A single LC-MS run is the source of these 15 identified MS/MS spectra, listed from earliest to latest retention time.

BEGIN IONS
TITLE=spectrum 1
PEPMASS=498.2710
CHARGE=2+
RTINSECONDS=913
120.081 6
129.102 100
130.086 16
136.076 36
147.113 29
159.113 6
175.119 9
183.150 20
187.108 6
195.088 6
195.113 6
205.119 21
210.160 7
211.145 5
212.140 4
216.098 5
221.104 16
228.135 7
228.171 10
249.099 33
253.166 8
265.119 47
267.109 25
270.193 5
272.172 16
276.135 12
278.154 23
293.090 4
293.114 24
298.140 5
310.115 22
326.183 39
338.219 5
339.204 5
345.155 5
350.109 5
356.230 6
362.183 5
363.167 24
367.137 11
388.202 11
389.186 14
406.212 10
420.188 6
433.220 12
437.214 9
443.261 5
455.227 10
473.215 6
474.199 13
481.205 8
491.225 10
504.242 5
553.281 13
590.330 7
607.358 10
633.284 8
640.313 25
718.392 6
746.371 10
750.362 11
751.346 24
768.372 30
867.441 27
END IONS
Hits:
#1 KVQSFQMK: 0.99
Stretches of unproven order: none
Identified fragments:
129.102,y1-H2O
768.372,y6
147.113,y1
867.441,y7
640.313,y5
751.346,y6-NH3
363.167,internal QSF
278.154,y2
130.086,y1-NH3
389.186,y3-NH3
553.281,y4
388.202,y3-H2O
750.362,y6-H2O
491.225,internal QSFQ
406.212,y3
228.171,b2
590.330,b5
210.160,b2-H2O
356.230,b3
718.392,b6
120.081,imm(F)
211.145,b2-NH3
339.204,b3-NH3
338.219,b3-H2O
345.155,internal QSF-H2O
443.261,b4

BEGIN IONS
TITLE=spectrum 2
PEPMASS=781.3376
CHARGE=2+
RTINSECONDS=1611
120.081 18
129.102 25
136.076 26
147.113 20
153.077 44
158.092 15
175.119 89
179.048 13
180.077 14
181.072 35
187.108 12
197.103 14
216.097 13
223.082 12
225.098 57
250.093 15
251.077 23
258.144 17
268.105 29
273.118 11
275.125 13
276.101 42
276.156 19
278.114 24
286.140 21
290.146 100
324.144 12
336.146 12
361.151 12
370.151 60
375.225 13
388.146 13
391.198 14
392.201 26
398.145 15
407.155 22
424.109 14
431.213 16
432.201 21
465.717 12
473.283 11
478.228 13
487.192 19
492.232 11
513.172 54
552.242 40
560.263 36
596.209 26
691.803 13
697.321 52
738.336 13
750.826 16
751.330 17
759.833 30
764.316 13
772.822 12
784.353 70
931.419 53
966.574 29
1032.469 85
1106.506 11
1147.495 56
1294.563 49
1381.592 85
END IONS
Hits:
#1 [Carbamyl]-HSFDTFSHQRPC[Carbamidomethyl]: 0.99
Stretches of unproven order: none
Identified fragments:
1032.469,y8
1381.592,y11
784.353,y6
1147.495,y9
931.419,y7
697.321,y5
1294.563,y10
153.077,a1
276.101,y2
560.263,y4
181.072,b1
268.105,b2
432.201,y3
120.081,imm(F)
250.093,b2-H2O
179.048,y1
772.822,p-NH3++

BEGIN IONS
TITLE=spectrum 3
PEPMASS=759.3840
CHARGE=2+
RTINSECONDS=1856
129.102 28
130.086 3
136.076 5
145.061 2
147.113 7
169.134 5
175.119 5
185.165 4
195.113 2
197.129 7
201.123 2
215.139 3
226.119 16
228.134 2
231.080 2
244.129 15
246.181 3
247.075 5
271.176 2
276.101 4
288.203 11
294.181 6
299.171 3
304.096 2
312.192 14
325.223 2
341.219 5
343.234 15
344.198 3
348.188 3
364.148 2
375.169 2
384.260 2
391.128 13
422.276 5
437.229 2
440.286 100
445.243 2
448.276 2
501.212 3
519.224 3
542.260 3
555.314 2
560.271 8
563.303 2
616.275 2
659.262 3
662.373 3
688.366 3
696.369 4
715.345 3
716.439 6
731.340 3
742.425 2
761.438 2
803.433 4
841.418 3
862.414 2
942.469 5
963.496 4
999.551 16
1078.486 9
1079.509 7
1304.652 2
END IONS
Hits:
#1 SGMDKPVFTDPPVK: 0.99
Stretches of unproven order: S1-G2
Identified fragments:
440.286,y4
129.102,y1-H2O
999.551,y9
343.234,y3
244.129,internal DK
391.128,b4
1078.486,b10
560.271,internal PVFTD
197.129,internal PV
147.113,y1
294.181,internal PPV
169.134,internal PV-CO
422.276,y4-H2O
247.075,internal MD
276.101,b3
803.433,y7
519.224,b5
246.181,y2
344.198,internal PVF
715.345,b7
130.086,y1-NH3
501.212,b5-H2O
325.223,y3-H2O
304.096,internal GMD
145.061,b2
445.243,internal PVFT
375.169,internal MDK
862.414,b8
555.314,y5
616.275,b6
364.148,internal FTD
195.113,internal PP

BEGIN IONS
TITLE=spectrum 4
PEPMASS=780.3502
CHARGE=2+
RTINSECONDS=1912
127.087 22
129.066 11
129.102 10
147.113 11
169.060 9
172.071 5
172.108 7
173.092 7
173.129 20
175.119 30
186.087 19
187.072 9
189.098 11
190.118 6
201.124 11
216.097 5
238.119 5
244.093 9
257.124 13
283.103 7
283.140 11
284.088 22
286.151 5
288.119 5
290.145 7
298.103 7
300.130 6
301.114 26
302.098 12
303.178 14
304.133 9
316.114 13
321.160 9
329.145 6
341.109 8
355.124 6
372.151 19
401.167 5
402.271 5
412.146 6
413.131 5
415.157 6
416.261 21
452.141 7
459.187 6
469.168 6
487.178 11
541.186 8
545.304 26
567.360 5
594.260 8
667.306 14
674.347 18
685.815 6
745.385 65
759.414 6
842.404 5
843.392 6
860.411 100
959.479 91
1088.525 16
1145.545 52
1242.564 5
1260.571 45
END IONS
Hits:
#1 [Carbamyl]-AGQDGEVDAEELQR: 0.99
Stretches of unproven order: A1-G2
Identified fragments:
860.411,y7
959.479,y8
745.385,y6
1145.545,y10
1260.571,y11
175.119,y1
545.304,y4
301.114,internal GQD
284.088,internal DGE-H2O
416.261,y3
186.087,internal GQ
674.347,y5
1088.525,y9
303.178,y2
316.114,internal DAE
302.098,internal DGE
187.072,internal GE
169.060,internal GE-H2O
244.093,internal QD
298.103,internal DAE-H2O
283.103,b3-NH3
685.815,y12-H2O++
415.157,b4
300.130,b3
843.392,y7-NH3
286.151,y2-NH3
172.071,b2
842.404,y7-H2O
401.167,internal DGEV
1242.564,y11-H2O
216.097,internal QD-CO

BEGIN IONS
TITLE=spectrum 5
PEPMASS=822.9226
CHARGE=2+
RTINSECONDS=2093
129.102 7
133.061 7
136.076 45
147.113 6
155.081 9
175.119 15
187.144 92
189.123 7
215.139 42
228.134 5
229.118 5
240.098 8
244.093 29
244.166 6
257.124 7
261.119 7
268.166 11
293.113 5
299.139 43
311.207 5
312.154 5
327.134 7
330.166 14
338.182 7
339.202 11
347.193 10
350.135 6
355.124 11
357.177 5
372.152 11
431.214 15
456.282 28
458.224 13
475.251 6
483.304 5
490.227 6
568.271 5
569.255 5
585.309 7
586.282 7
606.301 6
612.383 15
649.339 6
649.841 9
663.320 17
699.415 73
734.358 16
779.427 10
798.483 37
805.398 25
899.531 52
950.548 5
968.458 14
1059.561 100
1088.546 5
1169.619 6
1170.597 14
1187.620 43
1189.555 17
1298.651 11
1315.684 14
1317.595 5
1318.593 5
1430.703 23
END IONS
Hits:
#1 TLDQQC[Carbamidomethyl]TVSRPGLAV: 0.98
Stretches of unproven order: T1-L2, P11-L13, A14-V15
Identified fragments:
1059.561,y10
187.144,a2
699.415,y7
899.531,y9
1187.620,y11
215.139,b2
798.483,y8
244.093,internal DQ
456.282,y5
1430.703,y13
1189.555,b10
663.320,b12-H2O++
612.383,y6
330.166,b3
1170.597,y11-NH3
1315.684,y12
458.224,b4
1298.651,y12-NH3
339.202,internal PGLA
268.166,internal PGL
372.152,internal DQQ
649.841,y12-H2O++ M+1
155.081,internal PG
257.124,internal QQ
585.309,y11-H2O++
189.123,y2
586.282,b5
649.339,y12-H2O++
1169.619,y11-H2O
357.177,internal LDQ
569.255,b5-NH3
229.118,internal LD
568.271,b5-H2O
312.154,b3-H2O

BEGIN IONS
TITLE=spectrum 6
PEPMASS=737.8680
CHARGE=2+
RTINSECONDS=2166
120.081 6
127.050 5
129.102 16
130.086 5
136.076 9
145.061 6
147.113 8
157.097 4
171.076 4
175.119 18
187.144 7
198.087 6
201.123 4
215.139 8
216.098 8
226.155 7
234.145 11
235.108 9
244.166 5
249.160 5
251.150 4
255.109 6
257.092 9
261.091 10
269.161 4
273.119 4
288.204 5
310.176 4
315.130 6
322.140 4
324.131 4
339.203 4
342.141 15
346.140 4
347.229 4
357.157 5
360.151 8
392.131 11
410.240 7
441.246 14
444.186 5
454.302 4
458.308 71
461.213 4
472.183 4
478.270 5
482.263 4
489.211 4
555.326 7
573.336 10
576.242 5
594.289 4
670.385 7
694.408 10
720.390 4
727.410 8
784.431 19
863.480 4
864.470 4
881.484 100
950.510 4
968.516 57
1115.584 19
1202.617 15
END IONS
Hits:
#1 GSQSFSPGGPN[Deamidated]GIIR: 0.99
Stretches of unproven order: G1-S2, G12-I13
Identified fragments:
881.484,y9
458.308,y4
968.516,y10
1115.584,y11
784.431,y8
175.119,y1
342.141,b4-H2O
1202.617,y12
441.246,y9++
573.336,y5
235.108,internal SF
360.151,b4
216.098,internal SQ
727.410,y7
670.385,y6
255.109,b3-H2O
120.081,imm(F)
198.087,internal SQ-H2O
145.061,b2
127.050,b2-H2O
288.204,y2
576.242,b6-H2O
322.140,internal SFS
489.211,b5-H2O
273.119,b3
950.510,y10-H2O

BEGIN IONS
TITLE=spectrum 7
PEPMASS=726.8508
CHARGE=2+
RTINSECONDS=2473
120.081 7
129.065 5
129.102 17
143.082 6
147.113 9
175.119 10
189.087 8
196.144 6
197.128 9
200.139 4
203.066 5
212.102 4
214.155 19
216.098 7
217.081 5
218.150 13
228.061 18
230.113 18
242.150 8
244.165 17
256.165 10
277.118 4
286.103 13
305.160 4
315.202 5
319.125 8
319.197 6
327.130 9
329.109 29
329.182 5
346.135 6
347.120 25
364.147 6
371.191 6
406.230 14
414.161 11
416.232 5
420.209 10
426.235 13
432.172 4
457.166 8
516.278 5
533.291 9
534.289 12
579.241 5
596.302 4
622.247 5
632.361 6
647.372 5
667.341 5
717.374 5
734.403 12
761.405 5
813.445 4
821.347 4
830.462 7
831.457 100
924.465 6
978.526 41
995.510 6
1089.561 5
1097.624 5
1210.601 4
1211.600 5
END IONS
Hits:
#1 [Carbamyl]-SDTQFPSLQSTAK: 0.99
Stretches of unproven order: S1-T3
Identified fragments:
831.457,y8
978.526,y9
329.109,b3-H2O
347.120,b3
214.155,internal LQ-CO
228.061,b2-H2O
230.113,internal TQ
129.102,y1-H2O
406.230,y4
218.150,y2
426.235,internal PSLQ
734.403,y7
534.289,y5
147.113,y1
457.166,b4-H2O
319.125,a3
189.087,internal ST
242.150,internal LQ
120.081,imm(F)
216.098,internal QS
319.197,y3
1089.561,y10-NH3
416.232,y8++
622.247,b5
647.372,y6
516.278,y5-H2O
217.081,internal DT
717.374,y7-NH3
329.182,internal SLQ
212.102,internal TQ-H2O
200.139,y2-H2O
813.445,y8-H2O

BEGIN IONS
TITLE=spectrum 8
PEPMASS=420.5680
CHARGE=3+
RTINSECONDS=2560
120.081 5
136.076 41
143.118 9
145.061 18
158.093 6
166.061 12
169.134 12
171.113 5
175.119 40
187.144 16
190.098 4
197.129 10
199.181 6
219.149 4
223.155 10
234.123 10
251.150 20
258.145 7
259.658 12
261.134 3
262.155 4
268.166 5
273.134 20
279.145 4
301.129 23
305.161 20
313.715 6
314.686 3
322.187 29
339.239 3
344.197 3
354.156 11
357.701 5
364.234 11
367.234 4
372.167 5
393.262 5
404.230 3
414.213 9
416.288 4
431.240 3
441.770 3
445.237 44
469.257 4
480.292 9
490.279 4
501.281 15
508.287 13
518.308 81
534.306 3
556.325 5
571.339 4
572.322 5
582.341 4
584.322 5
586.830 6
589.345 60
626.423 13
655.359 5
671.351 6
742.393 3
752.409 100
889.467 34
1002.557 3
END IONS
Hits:
#1 SGLIHYAPVFR: 0.99
Stretches of unproven order: P8-V9
Identified fragments:
752.409,y6
518.308,y4
589.345,y5
445.237,y7++
136.076,imm(Y)
175.119,y1
889.467,y7
322.187,y2
301.129,internal HY
251.150,internal IH
273.134,internal HY-CO
305.161,y2-NH3
145.061,b2
501.281,y4-NH3
508.287,b5
169.134,internal PV-CO
259.658,y4++
364.234,internal LIH
197.129,internal PV
223.155,internal IH-CO
414.213,internal IHY
143.118,internal GL-CO
480.292,a5
258.145,b3
158.093,y1-NH3
586.830,y10++
671.351,b6
372.167,internal HYA
120.081,imm(F)
268.166,internal APV
171.113,internal GL
572.322,y5-NH3
490.279,b5-H2O
742.393,b7
1002.557,y8
344.197,internal PVF
404.230,y3-NH3

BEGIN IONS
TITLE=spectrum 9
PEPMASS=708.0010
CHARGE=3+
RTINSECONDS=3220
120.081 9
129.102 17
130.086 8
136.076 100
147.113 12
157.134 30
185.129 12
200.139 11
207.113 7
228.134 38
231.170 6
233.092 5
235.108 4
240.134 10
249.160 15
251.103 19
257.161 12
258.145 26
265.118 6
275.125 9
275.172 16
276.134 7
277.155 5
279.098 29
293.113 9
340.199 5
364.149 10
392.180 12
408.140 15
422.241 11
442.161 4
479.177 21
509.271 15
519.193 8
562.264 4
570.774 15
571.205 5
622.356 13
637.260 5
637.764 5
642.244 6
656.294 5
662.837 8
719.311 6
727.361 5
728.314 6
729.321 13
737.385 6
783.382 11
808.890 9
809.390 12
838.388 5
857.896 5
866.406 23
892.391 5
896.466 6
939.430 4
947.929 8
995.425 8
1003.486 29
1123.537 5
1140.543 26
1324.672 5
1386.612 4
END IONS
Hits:
#1 [Carbamyl]-ALYDYEAIHHEDLSFQK: 0.99
Stretches of unproven order: A1-L2, A7-I8, H10-E11
Identified fragments:
136.076,imm(Y)
228.134,b2
157.134,internal AI-CO
279.098,internal YD
1003.486,y8
1140.543,y9
258.145,y2-NH3
866.406,y14++
479.177,internal DYEA
251.103,internal YD-CO
129.102,y1-H2O
275.172,y2
408.140,internal DYE
509.271,y4
249.160,internal LY-CO
570.774,y9++
622.356,y5
257.161,y2-H2O
392.180,internal LYD
147.113,y1
185.129,internal AI
809.390,y13++ M+1
422.241,y3
200.139,a2
364.149,internal YEA
275.125,internal HH
293.113,internal YE
808.890,y13++
120.081,imm(F)
662.837,y11++
130.086,y1-NH3
519.193,internal HHED
947.929,y15++
276.134,internal FQ
207.113,internal SF-CO
265.118,internal YE-CO
737.385,y6
727.361,y12++
571.205,internal YDYE
277.155,internal LY
857.896,y14-NH3++
1324.672,y11
939.430,y15-NH3++
442.161,internal YDY
562.264,y9-NH3++
235.108,internal SF

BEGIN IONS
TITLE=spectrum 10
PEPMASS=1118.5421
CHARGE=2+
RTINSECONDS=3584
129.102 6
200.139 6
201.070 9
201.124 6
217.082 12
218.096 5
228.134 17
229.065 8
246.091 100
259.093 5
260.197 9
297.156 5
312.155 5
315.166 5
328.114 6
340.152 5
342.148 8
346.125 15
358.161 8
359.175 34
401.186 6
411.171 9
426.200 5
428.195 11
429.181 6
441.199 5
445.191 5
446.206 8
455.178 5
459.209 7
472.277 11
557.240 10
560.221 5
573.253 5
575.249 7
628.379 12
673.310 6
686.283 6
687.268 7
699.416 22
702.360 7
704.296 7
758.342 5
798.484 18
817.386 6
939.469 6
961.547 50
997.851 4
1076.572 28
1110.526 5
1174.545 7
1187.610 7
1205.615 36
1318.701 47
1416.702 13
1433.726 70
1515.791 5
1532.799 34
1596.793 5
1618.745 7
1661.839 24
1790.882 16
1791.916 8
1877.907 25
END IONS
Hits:
#1 MNLSEEVDLEDYVARPDKI: 0.99
Stretches of unproven order: M1-N2, P16-D17, K18-I19
Identified fragments:
246.091,b2
1433.726,y12
961.547,y8
1318.701,y11
1205.615,y10
1532.799,y13
359.175,b3
1076.572,y9
1877.907,y16
1661.839,y14
699.416,y6
798.484,y7
228.134,internal NL
1790.882,y15
346.125,internal SEE
1416.702,y12-NH3
628.379,y5
217.082,internal SE
428.195,b4-H2O
472.277,y4
557.240,b5-H2O
260.197,y2
446.206,b4
229.065,b2-NH3
342.148,b3-NH3
358.161,internal EEV
1187.610,y10-H2O
459.209,internal LSEE
704.296,b6
687.268,b6-NH3
575.249,b5
939.469,y16++
200.139,internal NL-CO
201.124,internal LS
429.181,b4-NH3
686.283,b6-H2O
328.114,internal SEE-H2O
315.166,internal NLS
259.093,internal EE
297.156,internal NLS-H2O
218.096,a2
445.191,internal SEEV
340.152,internal EEV-H2O

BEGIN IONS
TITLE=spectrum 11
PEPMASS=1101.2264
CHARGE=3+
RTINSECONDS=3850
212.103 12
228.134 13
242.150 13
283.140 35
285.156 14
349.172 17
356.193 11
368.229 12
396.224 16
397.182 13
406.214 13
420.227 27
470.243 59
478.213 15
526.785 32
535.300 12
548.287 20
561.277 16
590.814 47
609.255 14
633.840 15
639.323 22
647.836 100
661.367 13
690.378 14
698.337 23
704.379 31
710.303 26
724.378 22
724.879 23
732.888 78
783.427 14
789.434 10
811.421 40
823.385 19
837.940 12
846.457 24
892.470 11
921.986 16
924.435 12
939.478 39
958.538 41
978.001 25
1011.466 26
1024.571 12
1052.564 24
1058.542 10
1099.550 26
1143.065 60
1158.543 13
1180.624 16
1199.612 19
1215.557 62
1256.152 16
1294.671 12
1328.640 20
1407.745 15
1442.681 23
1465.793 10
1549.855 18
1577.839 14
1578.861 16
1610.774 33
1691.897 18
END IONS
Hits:
#1 RFQEHLQLQNLGINPANIGFSTLTMESDK: 0.99
Stretches of unproven order: R1-E4, P15-A16, S27-K29
Identified fragments:
647.836,b10++
732.888,b12++
1215.557,y11
470.243,b7++
590.814,b9++
811.421,b6
939.478,b7
283.140,internal NPA
1610.774,y15
526.785,b8++
704.379,b11++
1011.466,y9
710.303,y6
846.457,b14++
1052.564,b8
724.879,b12-NH3++ M+1
698.337,b5
1442.681,y13
724.378,b12-NH3++
639.323,b10-NH3++
1328.640,y12
823.385,y7
1691.897,b14
349.172,y3
1180.624,b9
561.277,b4
921.986,b16-NH3++
396.224,internal INPA
478.213,y4
1407.745,b11
783.427,a6
285.156,internal NLG
609.255,y5
406.214,b6++
397.182,internal NPAN
242.150,internal LQ
1158.543,y10
228.134,internal NL
837.940,b14-NH3++
924.435,y8
212.103,internal NP
1024.571,a8
1294.671,b10
356.193,internal LQN
789.434,b13++

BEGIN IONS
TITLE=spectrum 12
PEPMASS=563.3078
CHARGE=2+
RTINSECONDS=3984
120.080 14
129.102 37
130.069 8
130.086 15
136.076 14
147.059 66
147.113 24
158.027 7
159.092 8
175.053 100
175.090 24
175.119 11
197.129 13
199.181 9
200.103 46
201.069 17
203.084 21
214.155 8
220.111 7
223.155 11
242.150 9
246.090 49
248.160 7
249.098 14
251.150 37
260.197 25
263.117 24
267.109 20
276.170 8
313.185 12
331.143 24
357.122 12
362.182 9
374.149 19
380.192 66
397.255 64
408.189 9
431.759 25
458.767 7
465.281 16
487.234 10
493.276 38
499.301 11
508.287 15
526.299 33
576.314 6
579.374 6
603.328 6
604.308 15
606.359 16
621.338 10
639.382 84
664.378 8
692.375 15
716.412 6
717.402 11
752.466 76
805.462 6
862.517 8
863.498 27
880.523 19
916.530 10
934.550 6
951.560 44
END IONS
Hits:
#1 [Carbamyl]-MAQILEHLK: 0.99
Stretches of unproven order: none
Identified fragments:
175.053,b1
639.382,y5
752.466,y6
147.059,a1
380.192,internal LEH
397.255,y3
246.090,b2
200.103,internal AQ
951.560,y8
493.276,internal ILEH
251.150,internal HL
129.102,y1-H2O
526.299,y4
863.498,y7-NH3
431.759,y7-H2O++
260.197,y2
147.113,y1
267.109,internal EH
880.523,y7
374.149,b3
130.086,y1-NH3
508.287,y4-H2O
249.098,internal EH-H2O
357.122,b3-NH3
313.185,internal AQI
223.155,internal HL-CO
487.234,b4
242.150,internal QI
362.182,internal LEH-H2O
862.517,y7-H2O
214.155,internal QI-CO

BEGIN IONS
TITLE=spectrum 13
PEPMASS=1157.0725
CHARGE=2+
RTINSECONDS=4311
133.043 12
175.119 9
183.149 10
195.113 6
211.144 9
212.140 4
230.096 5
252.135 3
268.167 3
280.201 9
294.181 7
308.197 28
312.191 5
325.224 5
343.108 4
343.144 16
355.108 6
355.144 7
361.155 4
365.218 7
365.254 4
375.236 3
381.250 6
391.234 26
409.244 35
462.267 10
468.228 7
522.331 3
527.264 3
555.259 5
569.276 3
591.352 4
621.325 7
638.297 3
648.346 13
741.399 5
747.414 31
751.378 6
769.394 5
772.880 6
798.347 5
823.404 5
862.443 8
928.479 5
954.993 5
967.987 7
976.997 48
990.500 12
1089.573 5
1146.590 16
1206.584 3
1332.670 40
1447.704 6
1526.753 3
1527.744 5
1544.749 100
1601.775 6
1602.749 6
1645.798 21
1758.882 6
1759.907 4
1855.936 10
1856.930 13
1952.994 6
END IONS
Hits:
#1 ISC[Carbamidomethyl]PPLTPDWGVQDVWSSLR: 0.99
Stretches of unproven order: I1-C3, S18-L19
Identified fragments:
1544.749,y13
976.997,y17++
1332.670,y11
409.244,internal PPLT
747.414,y6
308.197,internal PPL
1645.798,y14
1146.590,y10
343.144,b3-H2O
1856.930,y16 M+1
648.346,y5
990.500,y8
133.043,imm(C(cam))
1855.936,y16
462.267,y4
183.149,internal PL-CO
175.119,y1
211.144,internal PL
862.443,y7
621.325,internal PPLTPD
355.144,internal C[Carbamidomethyl]PP
294.181,internal PLT-H2O
967.987,y17-H2O++
468.228,internal C[Carbamidomethyl]PPL
772.880,y13++
1447.704,y12
751.378,b7-H2O
1952.994,y17
1758.882,y15
195.113,internal PP
555.259,b5
928.479,y16++
312.191,internal PLT
769.394,b7
823.404,y14++
1089.573,y9
741.399,a7
1527.744,y13-H2O M+1
361.155,b3
1526.753,y13-H2O
375.236,y3
527.264,a5

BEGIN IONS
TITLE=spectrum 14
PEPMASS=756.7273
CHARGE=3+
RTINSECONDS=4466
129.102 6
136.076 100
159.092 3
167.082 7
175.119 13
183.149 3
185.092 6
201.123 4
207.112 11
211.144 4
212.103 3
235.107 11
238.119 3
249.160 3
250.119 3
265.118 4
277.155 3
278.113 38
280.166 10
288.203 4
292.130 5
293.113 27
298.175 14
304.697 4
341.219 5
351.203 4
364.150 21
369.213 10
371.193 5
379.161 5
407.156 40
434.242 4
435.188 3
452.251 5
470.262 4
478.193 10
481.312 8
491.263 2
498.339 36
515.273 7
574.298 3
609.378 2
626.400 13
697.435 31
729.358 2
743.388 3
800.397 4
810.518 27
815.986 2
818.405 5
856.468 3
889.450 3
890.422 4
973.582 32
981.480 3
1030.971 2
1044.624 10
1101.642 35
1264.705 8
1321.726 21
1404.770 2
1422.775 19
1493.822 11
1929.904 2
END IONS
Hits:
#1 [Carbamyl]-AYEAPSLATGYGAYLAQPLLR: 0.99
Stretches of unproven order: A1-Y2, P5-L7, P18-L19
Identified fragments:
136.076,imm(Y)
407.156,b3
278.113,b2
498.339,y4
1101.642,y10
973.582,y8
697.435,y6
293.113,internal YE
810.518,y7
1321.726,y12
364.150,internal YEA
1422.775,y13
298.175,internal PSL
175.119,y1
626.400,y5
207.112,internal AY-CO
1493.822,y14
235.107,internal AY
280.166,internal PSL-H2O
478.193,b4
369.213,internal APSL
1044.624,y9
481.312,y4-NH3
1264.705,y11
167.082,internal PS-H2O
185.092,internal PS
379.161,a3
292.130,internal YGA
288.203,y2
470.262,internal PSLAT
265.118,internal YE-CO
211.144,internal PL
201.123,internal SL
277.155,internal YL
249.160,internal YL-CO
183.149,internal PL-CO
250.119,a2
1404.770,y13-H2O

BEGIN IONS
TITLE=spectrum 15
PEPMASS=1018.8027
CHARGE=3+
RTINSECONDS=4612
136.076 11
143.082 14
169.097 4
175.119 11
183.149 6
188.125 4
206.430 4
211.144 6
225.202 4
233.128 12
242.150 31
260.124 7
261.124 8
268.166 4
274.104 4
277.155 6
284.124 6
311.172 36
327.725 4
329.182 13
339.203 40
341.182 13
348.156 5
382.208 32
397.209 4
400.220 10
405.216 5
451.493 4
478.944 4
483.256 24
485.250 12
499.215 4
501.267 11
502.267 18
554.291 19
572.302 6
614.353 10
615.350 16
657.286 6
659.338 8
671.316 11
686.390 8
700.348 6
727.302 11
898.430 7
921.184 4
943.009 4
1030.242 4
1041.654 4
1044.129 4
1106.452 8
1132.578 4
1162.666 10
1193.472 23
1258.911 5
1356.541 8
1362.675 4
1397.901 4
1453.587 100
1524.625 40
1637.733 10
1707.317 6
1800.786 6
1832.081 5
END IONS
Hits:
#1 [Carbamyl]-VVSATASDAAPLQYLAPYSGC[Carbamidomethyl]SMGEYFR: 0.99
Stretches of unproven order: D8-Q13, Y14-L15, G20-M23, G24-E25, Y26-F27
Identified fragments:
1453.587,y12
339.203,internal PLQ
1524.625,y13
311.172,b3-H2O
382.208,b4-H2O
242.150,b2
483.256,b5-H2O
1193.472,y10
554.291,b6-H2O
502.267,internal PLQY
615.350,internal PLQYL
143.082,b1
329.182,b3
233.128,internal PY-CO
485.250,y3
727.302,y12++
175.119,y1
136.076,imm(Y)
671.316,y5
501.267,b5
400.220,b4
1356.541,y11
686.390,internal PLQYLA
261.124,internal PY
1106.452,y9
659.338,b7
898.430,b10-H2O
260.124,internal SAT
211.144,internal PL
183.149,internal PL-CO
1800.786,y15
572.302,b6
277.155,internal YL
405.216,internal LQY
348.156,internal PYS
169.097,internal AP
274.104,internal ASD

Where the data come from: In terms of species, the sample is from Homo sapiens. Sample details: clinical group: histologically normal; time: adult; material: monocytes; extract: basic reversed-phase peptide fractionation; method: basic reversed-phase fractionation, LTQ Orbitrap Elite; fraction: 04. Fragmented using HCD.